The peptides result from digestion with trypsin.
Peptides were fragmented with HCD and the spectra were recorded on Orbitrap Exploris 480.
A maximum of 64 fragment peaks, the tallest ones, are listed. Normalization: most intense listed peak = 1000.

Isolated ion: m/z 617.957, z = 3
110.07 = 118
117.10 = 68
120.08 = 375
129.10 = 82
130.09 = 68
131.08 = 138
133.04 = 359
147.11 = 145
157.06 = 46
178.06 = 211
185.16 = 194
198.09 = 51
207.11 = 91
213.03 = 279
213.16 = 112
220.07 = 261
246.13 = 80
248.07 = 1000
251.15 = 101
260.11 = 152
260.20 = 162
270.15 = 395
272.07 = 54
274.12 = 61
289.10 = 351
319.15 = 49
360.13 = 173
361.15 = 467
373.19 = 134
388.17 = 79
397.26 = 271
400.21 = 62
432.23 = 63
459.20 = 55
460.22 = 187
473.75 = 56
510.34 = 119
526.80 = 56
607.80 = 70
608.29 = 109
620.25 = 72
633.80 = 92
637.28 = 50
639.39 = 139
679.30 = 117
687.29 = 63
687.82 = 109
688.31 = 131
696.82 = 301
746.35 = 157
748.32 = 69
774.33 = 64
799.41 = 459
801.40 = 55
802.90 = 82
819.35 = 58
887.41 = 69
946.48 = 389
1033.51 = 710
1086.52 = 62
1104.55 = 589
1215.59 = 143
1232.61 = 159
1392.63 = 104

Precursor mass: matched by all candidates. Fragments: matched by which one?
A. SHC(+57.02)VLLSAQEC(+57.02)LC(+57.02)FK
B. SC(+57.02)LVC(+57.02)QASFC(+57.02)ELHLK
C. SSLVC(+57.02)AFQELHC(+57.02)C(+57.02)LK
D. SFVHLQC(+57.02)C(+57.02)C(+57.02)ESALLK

Answer: B

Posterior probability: 99%
Identified fragments: 147.11 y1+; 260.20 y2+; 397.26 y3+; 510.34 y4+; 639.39 y5+; 799.41 y6+; 400.21 y6++; 946.48 y7+; 473.75 y7++; 1033.51 y8+; 1104.55 y9+; 1232.61 y10+; 1392.63 y11+; 696.82 y11++; 746.35 y12++; 802.90 y13++; 248.07 b2+; 361.15 b3+; 460.22 b4+; 620.25 b5+; 748.32 b6+; 819.35 b7+; 129.10 y1-H2O+; 130.09 y1-NH3+; 1215.59 y10-NH3+; 607.80 y10-H2O++; 608.29 y10-NH3++; 687.82 y11-H2O++; 688.31 y11-NH3++; 220.07 a2+; 432.23 a4+; 185.16 internal LV-CO; 213.16 internal LV; 246.13 internal C(+57.02)L-CO; 251.15 internal LH; 260.11 internal VC(+57.02); 274.12 internal C(+57.02)L; 289.10 internal C(+57.02)Q; 360.13 internal C(+57.02)QA; 373.19 internal C(+57.02)LV; 388.17 internal VC(+57.02)Q; 459.20 internal VC(+57.02)QA; 110.07 imm H; 120.08 imm F; 133.04 imm C(cam)